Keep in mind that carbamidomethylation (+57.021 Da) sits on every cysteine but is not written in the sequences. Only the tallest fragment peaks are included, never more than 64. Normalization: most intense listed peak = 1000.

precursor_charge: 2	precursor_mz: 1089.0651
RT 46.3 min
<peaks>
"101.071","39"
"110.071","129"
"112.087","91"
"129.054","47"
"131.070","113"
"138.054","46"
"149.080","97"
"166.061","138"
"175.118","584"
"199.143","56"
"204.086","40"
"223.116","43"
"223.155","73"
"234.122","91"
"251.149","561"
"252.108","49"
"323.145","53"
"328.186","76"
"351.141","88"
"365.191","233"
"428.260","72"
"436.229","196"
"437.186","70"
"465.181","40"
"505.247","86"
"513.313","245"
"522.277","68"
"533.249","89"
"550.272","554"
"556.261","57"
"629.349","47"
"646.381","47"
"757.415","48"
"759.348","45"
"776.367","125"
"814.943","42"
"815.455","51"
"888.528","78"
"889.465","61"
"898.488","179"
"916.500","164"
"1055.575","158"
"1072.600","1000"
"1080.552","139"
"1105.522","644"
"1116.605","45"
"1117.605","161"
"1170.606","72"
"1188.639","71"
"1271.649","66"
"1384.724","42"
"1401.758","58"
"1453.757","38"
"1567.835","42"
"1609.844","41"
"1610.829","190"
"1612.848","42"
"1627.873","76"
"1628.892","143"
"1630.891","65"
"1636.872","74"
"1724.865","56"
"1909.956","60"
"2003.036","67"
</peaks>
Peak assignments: y1 +R = 175.118, y5 = 646.381, y9 = 1072.600, y12 +LTD = 1401.758, b2 +IH = 251.149, b3 +N = 365.191, b4 +A = 436.229, b5 +N = 550.272, b7 +PE = 776.367, b10 +LTD = 1105.522, y5-NH3 = 629.349, y6-NH3 = 757.415, y9-NH3 = 1055.575, y10-NH3 = 1170.606, y11-NH3 = 1271.649, y12-NH3 = 1384.724, y14-H2O = 1609.844, y14-NH3 = 1610.829, y15-NH3 = 1724.865, y17-NH3 = 1909.956, b5-NH3 = 533.249, a2 = 223.155, a5 = 522.277, prec-NH3++ = 1080.552, int(HN) = 252.108, int(HNA) = 323.145, int(HNAN) = 437.186, int(PELTD) = 556.261, Imm-Q = 101.071, Imm-H = 110.071, Imm-R-NH3 = 112.087
Likeliest peptide: IHNANPELTDGQIQAMLRR
Estimated confidence: 0.99
Mods: none | Formula: C91H153N31O29S | Calculated monoisotopic mass: 2176.1171 Da | Bonds covered: 8 of 18 | Order not fixed by the main ion series: I1-H2, P6-E7, L8-D10, G11-Q14, A15-R18

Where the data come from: Sample organism: Homo sapiens. Conditions of this sample: material: cultured cells incubated with human plasma; treatment: human plasma and biotin (TurboID proximity labeling); extract: streptavidin pull-down of biotinylated proteins. Cleaved with trypsin. The mass spectrometer used was Q Exactive, with HCD as the fragmentation method.